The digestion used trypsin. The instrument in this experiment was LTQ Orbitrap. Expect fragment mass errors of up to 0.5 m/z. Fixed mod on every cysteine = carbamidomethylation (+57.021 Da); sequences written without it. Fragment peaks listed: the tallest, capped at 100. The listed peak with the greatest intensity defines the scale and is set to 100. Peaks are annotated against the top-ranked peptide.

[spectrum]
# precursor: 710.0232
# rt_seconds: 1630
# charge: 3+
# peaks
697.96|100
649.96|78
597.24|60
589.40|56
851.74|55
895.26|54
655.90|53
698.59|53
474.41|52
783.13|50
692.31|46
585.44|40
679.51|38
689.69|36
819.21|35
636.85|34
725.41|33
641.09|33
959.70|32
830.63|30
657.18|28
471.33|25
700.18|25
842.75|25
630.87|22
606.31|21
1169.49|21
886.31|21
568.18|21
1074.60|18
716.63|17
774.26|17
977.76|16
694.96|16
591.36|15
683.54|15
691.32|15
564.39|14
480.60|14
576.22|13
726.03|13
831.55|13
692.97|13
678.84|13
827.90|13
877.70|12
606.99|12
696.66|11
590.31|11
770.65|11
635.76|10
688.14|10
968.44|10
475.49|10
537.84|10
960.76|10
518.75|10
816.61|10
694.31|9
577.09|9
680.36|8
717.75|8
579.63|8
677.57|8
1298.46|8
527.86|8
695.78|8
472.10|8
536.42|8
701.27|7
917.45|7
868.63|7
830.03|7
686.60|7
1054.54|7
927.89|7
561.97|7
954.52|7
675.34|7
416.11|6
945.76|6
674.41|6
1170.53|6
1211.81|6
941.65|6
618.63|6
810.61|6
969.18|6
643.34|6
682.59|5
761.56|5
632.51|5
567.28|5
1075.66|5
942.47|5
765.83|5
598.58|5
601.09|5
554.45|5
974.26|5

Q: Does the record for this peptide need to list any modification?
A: No, none.

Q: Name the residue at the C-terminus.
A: Arginine [R].

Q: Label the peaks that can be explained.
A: y10 2+ (536.42); b12 2+ (691.32); b17 2+ (927.89); b18 2+ +V (977.76); y5 or b5 (589.40); y14 2+ or b14 2+ (770.65)

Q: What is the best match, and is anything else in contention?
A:
* TETKEQNEPKPVTGGEEVR (confidence 0.95)

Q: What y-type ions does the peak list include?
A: y10.

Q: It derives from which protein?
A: Uncharacterized protein YIL161W (YIL161W, P40449), residues 53 to 71.